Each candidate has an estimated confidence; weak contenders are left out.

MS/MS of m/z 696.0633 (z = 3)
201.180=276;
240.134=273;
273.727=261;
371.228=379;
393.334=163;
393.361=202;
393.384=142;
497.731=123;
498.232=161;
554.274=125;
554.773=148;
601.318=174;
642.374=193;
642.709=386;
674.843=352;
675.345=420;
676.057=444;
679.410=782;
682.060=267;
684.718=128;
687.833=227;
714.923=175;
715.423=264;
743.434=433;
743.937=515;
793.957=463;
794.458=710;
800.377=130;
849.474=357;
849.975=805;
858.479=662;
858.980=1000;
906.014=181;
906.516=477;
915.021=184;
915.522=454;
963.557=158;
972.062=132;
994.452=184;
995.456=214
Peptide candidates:
1. (carb)-TLLETGGISVLTLDVLDKR - 0.40
Precursor neutral mass: 2085.168 Da
Identified fragments: 240.134 (b_2-H2O), 371.228 (b_3), 601.318 (b_5), 714.923 (y_13 2+), 715.423 (y_13 2+ isotope), 743.434 (y_14 2+), 743.937 (y_14 2+ isotope), 793.957 (y_15 2+), 794.458 (y_15 2+ isotope), 849.474 (y_16-H2O 2+), 858.479 (y_16 2+), 858.980 (y_16 2+ isotope), 906.014 (y_17-H2O 2+), 906.516 (y_17-NH3 2+), 915.021 (y_17 2+)

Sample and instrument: Derived from Mus musculus. Recorded for this sample: genotype: humanized sickle cell disease (Townes); material: urinary exosomes. Proteins were proteolysed with trypsin. Instrument: LTQ Orbitrap; fragmentation: CID.